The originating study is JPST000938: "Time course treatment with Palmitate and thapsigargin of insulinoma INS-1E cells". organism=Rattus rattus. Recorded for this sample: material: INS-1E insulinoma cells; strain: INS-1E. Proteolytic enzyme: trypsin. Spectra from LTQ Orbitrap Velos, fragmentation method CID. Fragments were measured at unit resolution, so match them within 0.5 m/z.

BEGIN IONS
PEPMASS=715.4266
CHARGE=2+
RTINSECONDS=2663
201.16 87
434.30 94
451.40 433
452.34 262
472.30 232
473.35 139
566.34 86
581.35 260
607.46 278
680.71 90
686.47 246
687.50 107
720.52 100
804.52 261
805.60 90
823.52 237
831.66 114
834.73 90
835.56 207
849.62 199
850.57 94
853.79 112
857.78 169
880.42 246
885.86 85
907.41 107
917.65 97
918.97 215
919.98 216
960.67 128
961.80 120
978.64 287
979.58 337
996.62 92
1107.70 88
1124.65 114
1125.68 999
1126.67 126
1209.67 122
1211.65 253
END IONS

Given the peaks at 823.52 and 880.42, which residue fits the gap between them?
Measured gap 56.90 versus residue mass 57.02: a match to glycine (G).

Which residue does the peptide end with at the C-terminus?
The residue is lysine (K).

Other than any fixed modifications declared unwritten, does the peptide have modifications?
Yes; an iTRAQ 8-plex tag on the N-terminus and an iTRAQ 8-plex tag on K7.

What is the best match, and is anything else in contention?
(itraq8)-FEELGVK(itraq8)
Assignment confidence: 99%
Close rivals: none close

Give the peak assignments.
451.40 y1
607.46 y3
720.52 y4
849.62 y5
978.64 y6
452.34 b1
581.35 b2
823.52 b4
880.42 b5
979.58 b6
434.30 y1-NH3
960.67 y6-H2O
850.57 y5 iso1

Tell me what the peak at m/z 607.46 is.
m/z 607.46 corresponds to y3, i.e. the last 3 residues (GVK), charge 1+.

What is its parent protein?
Lactoylglutathione lyase (Glo1, Q6P7Q4, Rattus norvegicus), residues 142 to 148.